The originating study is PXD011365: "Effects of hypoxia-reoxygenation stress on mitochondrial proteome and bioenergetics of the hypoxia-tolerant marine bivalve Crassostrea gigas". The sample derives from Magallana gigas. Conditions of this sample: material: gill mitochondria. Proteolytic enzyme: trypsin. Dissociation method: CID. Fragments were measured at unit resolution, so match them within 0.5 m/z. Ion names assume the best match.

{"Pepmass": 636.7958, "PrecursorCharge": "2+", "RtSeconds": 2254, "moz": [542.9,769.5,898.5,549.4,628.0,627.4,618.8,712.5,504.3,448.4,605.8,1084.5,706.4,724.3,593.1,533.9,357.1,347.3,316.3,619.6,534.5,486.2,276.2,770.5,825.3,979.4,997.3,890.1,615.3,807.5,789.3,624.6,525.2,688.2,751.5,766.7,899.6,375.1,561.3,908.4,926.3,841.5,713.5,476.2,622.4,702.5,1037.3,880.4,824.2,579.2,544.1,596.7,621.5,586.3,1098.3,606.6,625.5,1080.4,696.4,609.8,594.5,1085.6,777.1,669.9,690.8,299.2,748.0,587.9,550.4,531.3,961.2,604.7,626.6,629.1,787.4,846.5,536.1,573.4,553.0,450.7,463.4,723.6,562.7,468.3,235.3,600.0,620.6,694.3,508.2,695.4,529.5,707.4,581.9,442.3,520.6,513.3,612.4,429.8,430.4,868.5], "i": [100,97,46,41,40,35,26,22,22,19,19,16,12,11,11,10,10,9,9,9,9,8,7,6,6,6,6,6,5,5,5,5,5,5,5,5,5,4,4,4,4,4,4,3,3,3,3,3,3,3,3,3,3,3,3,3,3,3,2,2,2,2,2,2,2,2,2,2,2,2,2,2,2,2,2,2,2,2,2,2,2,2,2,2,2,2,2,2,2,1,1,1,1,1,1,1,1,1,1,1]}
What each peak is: 276.2 = y2; 347.3 = y3; 448.4 = y4; 549.4 = y5; 712.5 = y6; 769.5 = y7; 898.5 = y8; 1084.5 = y9; 542.9 = y9(2+); 586.3 = y10(2+); 504.3 = b4; 561.3 = b5; 724.3 = b6; 531.3 = y5-H2O; 751.5 = y7-H2O; 880.4 = y8-H2O; 533.9 = y9-H2O(2+); 357.1 = b3-H2O; 486.2 = b4-H2O; 706.4 = b6-H2O; 807.5 = b7-H2O; 908.4 = b8-H2O; 979.4 = b9-H2O; 696.4 = a6; 628.0 = precursor-H2O(2+); 550.4 = y5 M+1; 707.4 = b6-H2O M+1; 713.5 = y6 M+1; 770.5 = y7 M+1; 899.6 = y8 M+1; 1085.6 = y9 M+1
Top candidate: TSWEGYTTATR 99%
Mods: none
Elemental formula: C55H81N15O20
Monoisotopic mass: 1271.5782 Da
Precursor error: -0.9 ppm
Intensity explained: 65%
Bonds covered: 9 of 10
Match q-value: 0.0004
Precursor neutral mass: 1271.577 Da
Residues the ladder does not order: T10-R11